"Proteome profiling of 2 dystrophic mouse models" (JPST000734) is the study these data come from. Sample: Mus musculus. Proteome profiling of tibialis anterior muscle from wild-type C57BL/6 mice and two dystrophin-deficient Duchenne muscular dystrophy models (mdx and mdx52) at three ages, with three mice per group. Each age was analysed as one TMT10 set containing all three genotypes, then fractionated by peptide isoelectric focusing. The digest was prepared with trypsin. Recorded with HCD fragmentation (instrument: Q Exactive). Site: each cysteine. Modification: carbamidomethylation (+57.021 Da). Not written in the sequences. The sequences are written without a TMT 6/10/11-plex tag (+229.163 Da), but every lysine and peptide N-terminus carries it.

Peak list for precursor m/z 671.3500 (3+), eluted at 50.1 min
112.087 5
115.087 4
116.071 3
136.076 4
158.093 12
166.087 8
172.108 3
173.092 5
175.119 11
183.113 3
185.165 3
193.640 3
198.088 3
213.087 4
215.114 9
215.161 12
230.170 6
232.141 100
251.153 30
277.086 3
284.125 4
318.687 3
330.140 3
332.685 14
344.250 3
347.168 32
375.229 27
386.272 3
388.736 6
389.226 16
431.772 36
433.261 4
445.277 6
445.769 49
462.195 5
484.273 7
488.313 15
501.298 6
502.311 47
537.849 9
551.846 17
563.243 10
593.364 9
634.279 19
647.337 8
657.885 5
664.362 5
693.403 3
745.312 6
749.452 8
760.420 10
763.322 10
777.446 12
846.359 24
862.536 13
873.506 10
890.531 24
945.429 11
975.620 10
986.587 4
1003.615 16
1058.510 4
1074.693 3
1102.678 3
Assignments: {"y1+": 175.119, "y2+": 232.141, "y3+": 347.168, "y4+": 462.195, "y5+": 563.243, "y6+": 634.279, "y7+": 763.322, "b1+": 386.272, "b1++": 193.640, "b2+": 501.298, "b2++": 251.153, "b3+": 664.362, "b3++": 332.685, "b4+": 777.446, "b4++": 389.226, "b5+": 890.531, "b5++": 445.769, "b6+": 1003.615, "b6++": 502.311, "b7+": 1102.678, "b7++": 551.846, "y1-NH3+": 158.093, "y2-NH3+": 215.114, "y3-NH3+": 330.140, "y7-H2O+": 745.312, "y8-CH4SO+": 846.359, "y9-CH4SO+": 945.429, "y10-CH4SO+": 1058.510, "b2-NH3+": 484.273, "b3-NH3+": 647.337, "b4-NH3+": 760.420, "b5-NH3+": 873.506, "b6-NH3+": 986.587, "a4+": 749.452, "a5+": 862.536, "a6+": 975.620, "a7+": 1074.693, "internal AT": 173.092, "internal M[Oxidation]E": 277.086, "imm R-NH3": 112.087, "imm Y": 136.076, "whole tag": 230.170}
Suggested sequence: RDYLLLVM[Oxidation]EATDDGR
Match confidence: very high
Calculated monoisotopic mass: 2011.0247 Da
Observed mass: 2011.028 Da